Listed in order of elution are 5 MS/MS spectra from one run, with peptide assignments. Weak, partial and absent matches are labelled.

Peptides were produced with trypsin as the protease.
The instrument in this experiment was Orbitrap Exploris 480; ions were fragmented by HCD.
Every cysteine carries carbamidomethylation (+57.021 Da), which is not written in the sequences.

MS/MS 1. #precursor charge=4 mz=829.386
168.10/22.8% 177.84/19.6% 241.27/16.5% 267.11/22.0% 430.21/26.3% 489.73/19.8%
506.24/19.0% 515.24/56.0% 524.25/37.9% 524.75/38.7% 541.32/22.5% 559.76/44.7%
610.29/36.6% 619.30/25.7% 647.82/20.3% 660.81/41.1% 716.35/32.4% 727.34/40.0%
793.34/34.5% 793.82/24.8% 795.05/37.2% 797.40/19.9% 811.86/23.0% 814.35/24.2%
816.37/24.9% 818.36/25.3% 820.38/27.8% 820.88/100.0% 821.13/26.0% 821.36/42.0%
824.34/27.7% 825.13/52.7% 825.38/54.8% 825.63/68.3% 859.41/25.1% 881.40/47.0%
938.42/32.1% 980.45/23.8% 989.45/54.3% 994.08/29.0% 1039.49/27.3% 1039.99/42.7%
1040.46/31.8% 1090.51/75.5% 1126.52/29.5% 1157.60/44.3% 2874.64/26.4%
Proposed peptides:
- EHAHTTTVTSATTTDSGANHHPTTTTDHEKK (90%)
PTMs: none
Calculated mass: 3313.5196 Da
Measured neutral mass: 3313.515 Da
Ions assigned:
168.10/22.8% [?] 177.84/19.6% [?] 241.27/16.5% [?] 267.11/22.0% [b2] 430.21/26.3% [b8-H2O²⁺] 489.73/19.8% [b9²⁺]
506.24/19.0% [?] 515.24/56.0% [?] 524.25/37.9% [b10-H2O²⁺] 524.75/38.7% [b10-H2O²⁺ isotope] 541.32/22.5% [y4] 559.76/44.7% [b11-H2O²⁺]
610.29/36.6% [b12-H2O²⁺] 619.30/25.7% [b12²⁺] 647.82/20.3% [y11²⁺] 660.81/41.1% [b13-H2O²⁺] 716.35/32.4% [y12²⁺] 727.34/40.0% [?]
793.34/34.5% [?] 793.82/24.8% [?] 795.05/37.2% [?] 797.40/19.9% [?] 811.86/23.0% [?] 814.35/24.2% [?]
816.37/24.9% [?] 818.36/25.3% [?] 820.38/27.8% [?] 820.88/100.0% [?] 821.13/26.0% [?] 821.36/42.0% [b16²⁺]
824.34/27.7% [?] 825.13/52.7% [prec-NH3⁴⁺] 825.38/54.8% [prec-NH3⁴⁺ isotope] 825.63/68.3% [prec-NH3⁴⁺ 2nd isotope] 859.41/25.1% [b8-H2O] 881.40/47.0% [?]
938.42/32.1% [y17²⁺] 980.45/23.8% [y18-NH3²⁺] 989.45/54.3% [?] 994.08/29.0% [?] 1039.49/27.3% [y19²⁺] 1039.99/42.7% [y19²⁺ isotope]
1040.46/31.8% [?] 1090.51/75.5% [?] 1126.52/29.5% [?] 1157.60/44.3% [y10] 2874.64/26.4% [?]

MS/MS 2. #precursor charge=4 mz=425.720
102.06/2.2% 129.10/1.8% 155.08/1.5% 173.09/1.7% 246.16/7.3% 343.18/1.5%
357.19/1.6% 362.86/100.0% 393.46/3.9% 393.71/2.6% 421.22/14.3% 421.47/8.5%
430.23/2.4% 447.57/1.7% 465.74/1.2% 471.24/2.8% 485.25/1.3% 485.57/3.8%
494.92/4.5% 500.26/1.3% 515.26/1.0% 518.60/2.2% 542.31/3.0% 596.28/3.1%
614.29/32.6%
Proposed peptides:
- EAAARDAREAAARDAR (60%)
- other (40%)
Measured neutral mass: 1698.851 Da
Ions assigned:
102.06/2.2% [a1] 129.10/1.8% [?] 155.08/1.5% [?] 173.09/1.7% [a2] 246.16/7.3% [y2] 343.18/1.5% [?]
357.19/1.6% [y7-NH3²⁺] 362.86/100.0% [y10³⁺] 393.46/3.9% [y15⁴⁺] 393.71/2.6% [y15⁴⁺ isotope] 421.22/14.3% [b8²⁺] 421.47/8.5% [prec-NH3⁴⁺]
430.23/2.4% [y8²⁺] 447.57/1.7% [?] 465.74/1.2% [?] 471.24/2.8% [?] 485.25/1.3% [?] 485.57/3.8% [b14³⁺]
494.92/4.5% [?] 500.26/1.3% [y4-NH3] 515.26/1.0% [?] 518.60/2.2% [?] 542.31/3.0% [?] 596.28/3.1% [b6-H2O]
614.29/32.6% [b6]

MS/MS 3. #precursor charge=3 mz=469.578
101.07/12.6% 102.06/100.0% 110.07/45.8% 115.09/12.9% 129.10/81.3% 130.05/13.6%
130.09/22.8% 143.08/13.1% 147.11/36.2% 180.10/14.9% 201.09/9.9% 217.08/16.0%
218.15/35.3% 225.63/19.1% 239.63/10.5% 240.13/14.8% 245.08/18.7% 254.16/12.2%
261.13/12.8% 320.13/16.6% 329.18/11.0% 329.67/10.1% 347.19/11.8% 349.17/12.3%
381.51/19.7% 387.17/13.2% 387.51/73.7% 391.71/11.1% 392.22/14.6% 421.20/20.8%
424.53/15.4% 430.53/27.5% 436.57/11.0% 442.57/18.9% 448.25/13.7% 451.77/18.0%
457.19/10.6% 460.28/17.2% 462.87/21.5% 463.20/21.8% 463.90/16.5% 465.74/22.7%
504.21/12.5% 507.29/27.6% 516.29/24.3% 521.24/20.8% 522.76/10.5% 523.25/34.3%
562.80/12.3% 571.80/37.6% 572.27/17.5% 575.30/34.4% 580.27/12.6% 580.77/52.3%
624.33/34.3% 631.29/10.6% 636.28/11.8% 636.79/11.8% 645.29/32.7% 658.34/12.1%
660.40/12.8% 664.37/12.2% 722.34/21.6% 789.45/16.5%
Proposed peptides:
- KKVEAEM[+15.9949]DLEAK (99%)
PTMs: oxidation on M7
Calculated mass: 1405.7123 Da
Measured neutral mass: 1405.712 Da
Ions assigned:
101.07/12.6% [?] 102.06/100.0% [immonium E] 110.07/45.8% [?] 115.09/12.9% [?] 129.10/81.3% [b2²⁺] 130.05/13.6% [?]
130.09/22.8% [y1-NH3] 143.08/13.1% [?] 147.11/36.2% [y1] 180.10/14.9% [?] 201.09/9.9% [?] 217.08/16.0% [?]
218.15/35.3% [y2] 225.63/19.1% [?] 239.63/10.5% [?] 240.13/14.8% [?] 245.08/18.7% [?] 254.16/12.2% [?]
261.13/12.8% [?] 320.13/16.6% [?] 329.18/11.0% [y3-H2O] 329.67/10.1% [?] 347.19/11.8% [y3] 349.17/12.3% [?]
381.51/19.7% [?] 387.17/13.2% [?] 387.51/73.7% [?] 391.71/11.1% [?] 392.22/14.6% [?] 421.20/20.8% [?]
424.53/15.4% [?] 430.53/27.5% [?] 436.57/11.0% [?] 442.57/18.9% [?] 448.25/13.7% [prec-CH4SO³⁺] 451.77/18.0% [?]
457.19/10.6% [?] 460.28/17.2% [?] 462.87/21.5% [?] 463.20/21.8% [?] 463.90/16.5% [prec-NH3³⁺] 465.74/22.7% [?]
504.21/12.5% [?] 507.29/27.6% [?] 516.29/24.3% [?] 521.24/20.8% [?] 522.76/10.5% [?] 523.25/34.3% [?]
562.80/12.3% [?] 571.80/37.6% [?] 572.27/17.5% [?] 575.30/34.4% [y5] 580.27/12.6% [?] 580.77/52.3% [?]
624.33/34.3% [?] 631.29/10.6% [?] 636.28/11.8% [?] 636.79/11.8% [?] 645.29/32.7% [?] 658.34/12.1% [y6-CH4SO]
660.40/12.8% [?] 664.37/12.2% [?] 722.34/21.6% [y6] 789.45/16.5% [?]

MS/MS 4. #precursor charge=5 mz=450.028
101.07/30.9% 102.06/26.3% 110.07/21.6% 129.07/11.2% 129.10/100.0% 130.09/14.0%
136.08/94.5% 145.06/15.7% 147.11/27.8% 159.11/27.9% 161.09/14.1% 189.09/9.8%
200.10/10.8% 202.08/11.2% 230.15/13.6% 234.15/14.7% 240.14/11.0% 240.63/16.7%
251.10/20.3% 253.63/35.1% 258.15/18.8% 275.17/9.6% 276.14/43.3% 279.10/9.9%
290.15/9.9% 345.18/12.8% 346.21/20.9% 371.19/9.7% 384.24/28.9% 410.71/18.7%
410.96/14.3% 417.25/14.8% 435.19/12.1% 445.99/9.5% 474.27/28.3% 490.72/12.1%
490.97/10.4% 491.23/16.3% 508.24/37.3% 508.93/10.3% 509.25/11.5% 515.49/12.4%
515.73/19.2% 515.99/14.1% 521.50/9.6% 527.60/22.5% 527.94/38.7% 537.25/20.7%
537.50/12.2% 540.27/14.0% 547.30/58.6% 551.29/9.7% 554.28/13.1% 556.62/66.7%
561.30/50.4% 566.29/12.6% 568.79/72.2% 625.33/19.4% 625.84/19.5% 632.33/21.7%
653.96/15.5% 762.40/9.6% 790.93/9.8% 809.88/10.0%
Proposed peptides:
- TKDYASGGAQKTKDYASGAAQK (99%)
PTMs: none
Calculated mass: 2245.0975 Da
Measured neutral mass: 2245.104 Da
Ions assigned:
101.07/30.9% [immonium Q] 102.06/26.3% [?] 110.07/21.6% [?] 129.07/11.2% [?] 129.10/100.0% [y1-H2O] 130.09/14.0% [y1-NH3]
136.08/94.5% [immonium Y] 145.06/15.7% [?] 147.11/27.8% [y1] 159.11/27.9% [?] 161.09/14.1% [?] 189.09/9.8% [?]
200.10/10.8% [GAA internal] 202.08/11.2% [SGG internal] 230.15/13.6% [b2] 234.15/14.7% [?] 240.14/11.0% [?] 240.63/16.7% [?]
251.10/20.3% [?] 253.63/35.1% [?] 258.15/18.8% [y2-NH3] 275.17/9.6% [y2] 276.14/43.3% [?] 279.10/9.9% [?]
290.15/9.9% [b5²⁺] 345.18/12.8% [b3] 346.21/20.9% [y3] 371.19/9.7% [?] 384.24/28.9% [?] 410.71/18.7% [?]
410.96/14.3% [?] 417.25/14.8% [y4] 435.19/12.1% [?] 445.99/9.5% [?] 474.27/28.3% [y5] 490.72/12.1% [?]
490.97/10.4% [?] 491.23/16.3% [?] 508.24/37.3% [b4] 508.93/10.3% [?] 509.25/11.5% [?] 515.49/12.4% [?]
515.73/19.2% [?] 515.99/14.1% [?] 521.50/9.6% [?] 527.60/22.5% [y16³⁺] 527.94/38.7% [y16³⁺ isotope] 537.25/20.7% [?]
537.50/12.2% [?] 540.27/14.0% [?] 547.30/58.6% [?] 551.29/9.7% [?] 554.28/13.1% [b11²⁺] 556.62/66.7% [y17³⁺]
561.30/50.4% [y6] 566.29/12.6% [?] 568.79/72.2% [?] 625.33/19.4% [y12-H2O²⁺] 625.84/19.5% [y12-NH3²⁺] 632.33/21.7% [y7]
653.96/15.5% [?] 762.40/9.6% [y15²⁺] 790.93/9.8% [?] 809.88/10.0% [?]

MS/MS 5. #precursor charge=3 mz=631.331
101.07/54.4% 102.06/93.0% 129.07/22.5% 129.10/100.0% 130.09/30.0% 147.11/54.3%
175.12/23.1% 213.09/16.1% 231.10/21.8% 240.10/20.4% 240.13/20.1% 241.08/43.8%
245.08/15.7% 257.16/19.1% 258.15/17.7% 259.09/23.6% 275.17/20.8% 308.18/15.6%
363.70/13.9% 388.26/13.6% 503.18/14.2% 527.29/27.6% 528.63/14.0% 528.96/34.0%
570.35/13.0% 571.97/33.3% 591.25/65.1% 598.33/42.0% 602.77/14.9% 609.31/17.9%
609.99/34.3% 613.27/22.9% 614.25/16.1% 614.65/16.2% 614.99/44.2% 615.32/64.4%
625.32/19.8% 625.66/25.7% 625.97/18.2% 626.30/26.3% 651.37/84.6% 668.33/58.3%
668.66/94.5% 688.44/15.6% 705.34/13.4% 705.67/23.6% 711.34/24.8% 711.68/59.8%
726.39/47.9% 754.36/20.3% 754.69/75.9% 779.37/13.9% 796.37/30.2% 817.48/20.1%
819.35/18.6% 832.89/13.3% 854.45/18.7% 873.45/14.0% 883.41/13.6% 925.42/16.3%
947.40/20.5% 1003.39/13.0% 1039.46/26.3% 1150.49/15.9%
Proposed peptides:
- M[+15.9949]TARDPMQKELATQKK (90%)
PTMs: oxidation on M1
Calculated mass: 1890.9656 Da
Measured neutral mass: 1890.971 Da
Ions assigned:
101.07/54.4% [immonium Q] 102.06/93.0% [immonium E] 129.07/22.5% [?] 129.10/100.0% [y1-H2O] 130.09/30.0% [y1-NH3] 147.11/54.3% [y1]
175.12/23.1% [?] 213.09/16.1% [?] 231.10/21.8% [?] 240.10/20.4% [?] 240.13/20.1% [?] 241.08/43.8% [?]
245.08/15.7% [?] 257.16/19.1% [?] 258.15/17.7% [?] 259.09/23.6% [?] 275.17/20.8% [?] 308.18/15.6% [?]
363.70/13.9% [?] 388.26/13.6% [?] 503.18/14.2% [?] 527.29/27.6% [?] 528.63/14.0% [?] 528.96/34.0% [?]
570.35/13.0% [?] 571.97/33.3% [?] 591.25/65.1% [b5] 598.33/42.0% [?] 602.77/14.9% [b10²⁺] 609.31/17.9% [?]
609.99/34.3% [prec-CH4SO³⁺] 613.27/22.9% [?] 614.25/16.1% [?] 614.65/16.2% [?] 614.99/44.2% [?] 615.32/64.4% [?]
625.32/19.8% [prec-H2O³⁺] 625.66/25.7% [prec-NH3³⁺] 625.97/18.2% [?] 626.30/26.3% [?] 651.37/84.6% [y11²⁺] 668.33/58.3% [?]
668.66/94.5% [?] 688.44/15.6% [y6] 705.34/13.4% [?] 705.67/23.6% [?] 711.34/24.8% [?] 711.68/59.8% [?]
726.39/47.9% [?] 754.36/20.3% [?] 754.69/75.9% [?] 779.37/13.9% [?] 796.37/30.2% [?] 817.48/20.1% [y7]
819.35/18.6% [b7] 832.89/13.3% [?] 854.45/18.7% [?] 873.45/14.0% [b15²⁺] 883.41/13.6% [b8-CH4SO] 925.42/16.3% [?]
947.40/20.5% [b8] 1003.39/13.0% [?] 1039.46/26.3% [?] 1150.49/15.9% [?]